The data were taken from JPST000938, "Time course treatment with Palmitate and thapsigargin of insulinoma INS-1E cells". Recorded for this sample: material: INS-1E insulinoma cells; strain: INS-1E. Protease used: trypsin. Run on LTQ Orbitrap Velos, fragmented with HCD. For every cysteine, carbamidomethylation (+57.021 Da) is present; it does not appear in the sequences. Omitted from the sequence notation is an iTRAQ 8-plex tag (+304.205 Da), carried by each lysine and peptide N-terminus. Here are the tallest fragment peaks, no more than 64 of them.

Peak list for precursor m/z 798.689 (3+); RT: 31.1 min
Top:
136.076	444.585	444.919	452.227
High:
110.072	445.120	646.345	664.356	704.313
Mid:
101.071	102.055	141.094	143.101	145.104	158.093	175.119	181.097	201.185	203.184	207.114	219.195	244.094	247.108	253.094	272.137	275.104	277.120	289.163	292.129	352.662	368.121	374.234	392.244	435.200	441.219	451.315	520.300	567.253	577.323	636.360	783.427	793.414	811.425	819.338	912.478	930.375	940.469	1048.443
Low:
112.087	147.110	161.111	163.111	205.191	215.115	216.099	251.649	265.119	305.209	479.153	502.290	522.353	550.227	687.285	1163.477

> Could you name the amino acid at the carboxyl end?
R, arginine.

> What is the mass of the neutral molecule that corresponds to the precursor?
The expression (m/z − 1.00728) × 3 evaluates to 2393.045 Da.

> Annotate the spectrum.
{"101.071": "immonium Q", "102.055": "immonium E", "110.072": "immonium H", "112.087": "immonium R-NH3", "136.076": "immonium Y", "158.093": "y1-NH3", "175.119": "y1", "215.115": "y2-NH3", "216.099": "int. QD-CO", "244.094": "int. QD", "253.094": "int. DH", "272.137": "y3-NH3", "277.120": "int. FE", "289.163": "y3", "292.129": "int. YQ", "305.209": "tag ion", "352.662": "y6++", "368.121": "int. DHD", "392.244": "b1", "435.200": "y4-NH3", "452.227": "y4", "502.290": "b2-H2O", "520.300": "b2", "550.227": "y5-NH3", "567.253": "y5", "577.323": "b3", "636.360": "a4", "646.345": "b4-H2O", "664.356": "b4", "687.285": "y6-NH3", "704.313": "y6", "783.427": "a5", "793.414": "b5-H2O", "811.425": "b5", "819.338": "y7", "912.478": "a6", "930.375": "y8-NH3", "940.469": "b6", "1048.443": "y9", "1163.477": "y10"}

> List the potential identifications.
SQGSFEYQDTQDHDYGGR
Confidence: 99%
Also possible: nothing close

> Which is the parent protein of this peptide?
RCG25274, isoform CRA_a (Bsn, A6I338, Rattus norvegicus), residues 1217 to 1234.